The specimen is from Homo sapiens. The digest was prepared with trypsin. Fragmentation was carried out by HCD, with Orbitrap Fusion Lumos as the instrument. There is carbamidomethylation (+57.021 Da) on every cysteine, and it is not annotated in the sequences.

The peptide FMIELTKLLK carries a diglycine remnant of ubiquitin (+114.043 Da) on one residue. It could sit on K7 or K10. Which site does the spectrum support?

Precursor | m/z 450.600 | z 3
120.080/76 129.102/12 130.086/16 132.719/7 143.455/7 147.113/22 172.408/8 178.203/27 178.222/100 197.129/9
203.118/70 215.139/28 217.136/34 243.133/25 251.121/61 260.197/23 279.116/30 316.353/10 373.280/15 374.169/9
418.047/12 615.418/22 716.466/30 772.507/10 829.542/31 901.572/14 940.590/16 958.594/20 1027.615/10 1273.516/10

K7 bears the modification, and the peptide is FMIELTK[GG]LLK. Checked against y1 at 147.113, y2 at 260.197 and y3 at 373.280: K7 fits, no fit for K10.

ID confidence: confident
Identified fragments: 147.113 = y1; 260.197 = y2; 373.280 = y3; 615.418 = y4; 716.466 = y5; 829.542 = y6; 958.594 = y7; 279.116 = b2; 129.102 = y1-18; 130.086 = y1-17; 940.590 = y7-18; 251.121 = a2; 197.129 = internal LT-18; 215.139 = internal LT; 243.133 = internal IE; 120.080 = immonium F